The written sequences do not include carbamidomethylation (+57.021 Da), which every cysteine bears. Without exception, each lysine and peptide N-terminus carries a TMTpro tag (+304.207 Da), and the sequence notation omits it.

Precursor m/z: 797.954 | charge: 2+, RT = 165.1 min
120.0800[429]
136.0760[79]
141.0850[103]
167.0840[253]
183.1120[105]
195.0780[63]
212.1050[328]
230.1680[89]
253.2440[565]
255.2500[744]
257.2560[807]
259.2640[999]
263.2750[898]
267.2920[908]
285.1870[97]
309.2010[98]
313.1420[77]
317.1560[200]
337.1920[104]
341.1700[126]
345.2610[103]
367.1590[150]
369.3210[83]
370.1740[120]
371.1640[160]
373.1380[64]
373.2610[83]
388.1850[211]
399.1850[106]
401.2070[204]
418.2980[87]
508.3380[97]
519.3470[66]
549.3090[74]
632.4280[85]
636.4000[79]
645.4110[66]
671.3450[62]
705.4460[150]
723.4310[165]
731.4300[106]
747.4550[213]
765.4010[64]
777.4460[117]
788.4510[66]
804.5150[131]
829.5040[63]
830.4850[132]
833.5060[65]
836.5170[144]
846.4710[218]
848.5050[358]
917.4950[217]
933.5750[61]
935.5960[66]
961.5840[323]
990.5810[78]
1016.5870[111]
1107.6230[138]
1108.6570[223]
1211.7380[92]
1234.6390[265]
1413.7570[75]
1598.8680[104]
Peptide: LTLDTIFVPNTG
Conf.: 99%
Modified residues: only the fixed ones; Theoretical neutral mass: 1593.8939 Da; Intensity explained: 18%; Cleavages seen: 8 of 11; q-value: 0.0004; Order not shown by the fragments: P9-G12
Fragment assignments: {"120.08": "imm F", "370.17": "y4-H2O", "388.19": "y4", "418.30": "b1", "519.35": "b2", "632.43": "b3", "747.46": "b4", "830.49": "b5-H2O", "848.51": "b5", "961.58": "b6", "1108.66": "b7"}

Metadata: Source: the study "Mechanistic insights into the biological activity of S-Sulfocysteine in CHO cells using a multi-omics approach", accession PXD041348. The analysed material came from Cricetulus griseus. The sample: run type: fraction series; strain: CHO-K1 GS; material: cells; extract: tryptic peptides, high pH reversed-phase fraction; fraction: fraction 3. The digesting enzyme was trypsin. MS/MS acquired on timsTOF Pro.